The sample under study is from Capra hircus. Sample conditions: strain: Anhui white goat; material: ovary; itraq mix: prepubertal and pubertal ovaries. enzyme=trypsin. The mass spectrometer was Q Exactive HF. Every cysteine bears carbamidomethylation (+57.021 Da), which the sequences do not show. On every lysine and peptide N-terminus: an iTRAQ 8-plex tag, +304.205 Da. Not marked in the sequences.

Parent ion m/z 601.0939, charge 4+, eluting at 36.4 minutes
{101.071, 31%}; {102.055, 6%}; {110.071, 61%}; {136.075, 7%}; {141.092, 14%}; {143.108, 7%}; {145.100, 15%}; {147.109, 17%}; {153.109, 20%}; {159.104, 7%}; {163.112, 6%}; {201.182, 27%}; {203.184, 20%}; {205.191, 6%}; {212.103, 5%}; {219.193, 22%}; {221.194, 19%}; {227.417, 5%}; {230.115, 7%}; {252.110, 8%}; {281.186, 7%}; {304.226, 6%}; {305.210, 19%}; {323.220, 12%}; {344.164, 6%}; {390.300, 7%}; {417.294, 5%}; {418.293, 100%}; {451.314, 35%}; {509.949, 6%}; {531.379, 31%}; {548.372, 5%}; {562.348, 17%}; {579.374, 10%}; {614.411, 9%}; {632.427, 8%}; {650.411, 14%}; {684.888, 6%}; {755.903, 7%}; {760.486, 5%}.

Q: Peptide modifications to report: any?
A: None.

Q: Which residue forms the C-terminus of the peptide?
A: Lysine (K).

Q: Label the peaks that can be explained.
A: 451.314 y(1), 579.374 y(2), 650.411 y(3), 418.293 b(1), 531.379 b(2), 632.427 b(3), 760.486 b(4), 755.903 b(10) 2+, 562.348 y(2)-NH3, 614.411 b(3)-H2O, 390.300 a(1), 252.110 internal-NH, 101.071 imm(Q), 110.071 imm(H), 305.210 tag ion

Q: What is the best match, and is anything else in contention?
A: LITQTFNHHNQLAQK
Est. probability: 99%
Next best: none

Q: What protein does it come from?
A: Nuclear migration protein nudC (A0A8C2NDF4), residues 131 to 145 (shared; other genes: 5).

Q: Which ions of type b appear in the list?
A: b1, b2, b3, b4 and b10.

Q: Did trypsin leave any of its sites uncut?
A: Count: 0.